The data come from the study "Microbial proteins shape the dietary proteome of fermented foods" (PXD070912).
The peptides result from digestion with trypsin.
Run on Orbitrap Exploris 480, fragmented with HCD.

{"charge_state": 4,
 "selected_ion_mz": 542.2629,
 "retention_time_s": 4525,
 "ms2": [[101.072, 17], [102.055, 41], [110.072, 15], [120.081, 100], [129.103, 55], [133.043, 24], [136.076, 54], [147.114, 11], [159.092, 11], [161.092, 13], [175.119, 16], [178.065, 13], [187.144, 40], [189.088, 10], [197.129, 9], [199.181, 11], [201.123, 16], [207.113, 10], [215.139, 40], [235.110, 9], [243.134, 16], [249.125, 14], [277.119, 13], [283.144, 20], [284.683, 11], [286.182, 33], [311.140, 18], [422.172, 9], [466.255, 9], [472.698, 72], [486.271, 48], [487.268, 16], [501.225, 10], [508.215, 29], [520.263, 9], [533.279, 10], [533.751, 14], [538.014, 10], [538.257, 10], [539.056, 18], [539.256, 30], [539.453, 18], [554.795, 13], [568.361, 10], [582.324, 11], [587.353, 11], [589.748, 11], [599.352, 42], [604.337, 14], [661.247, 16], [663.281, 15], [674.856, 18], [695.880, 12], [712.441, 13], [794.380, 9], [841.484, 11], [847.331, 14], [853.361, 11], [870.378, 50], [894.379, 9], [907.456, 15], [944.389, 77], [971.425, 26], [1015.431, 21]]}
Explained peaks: {"147.114": "y1", "501.225": "y4", "661.247": "y5", "847.331": "y6", "944.389": "y7", "472.698": "y7^2", "1015.431": "y8", "508.215": "y8^2", "589.748": "y9^2", "663.281": "y10^2", "486.271": "b5", "599.352": "b6", "712.441": "b7", "841.484": "b8", "129.103": "y1-H2O", "582.324": "b6-NH3", "538.014": "p-NH3^4", "207.113": "int YA-CO", "215.139": "int LE-CO", "235.110": "int YA", "243.134": "int LE", "249.125": "int EF-CO", "277.119": "int EF", "283.144": "int FY-CO", "311.140": "int FY", "102.055": "immonium E", "110.072": "immonium H", "120.081": "immonium F", "133.043": "immonium C(cam)", "136.076": "immonium Y", "159.092": "immonium W"}
Proposed sequence: SGKNVLLEFYAPWC[+57.0215]GHC[+57.0215]K (0.99)
Mods: carbamidomethylation on C14 and carbamidomethylation on C17
Formula: C98H144N26O26S2
Monoisotopic mass: 2165.0187 Da
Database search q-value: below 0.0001
Order not shown by the fragments: S1-V5, G15-C17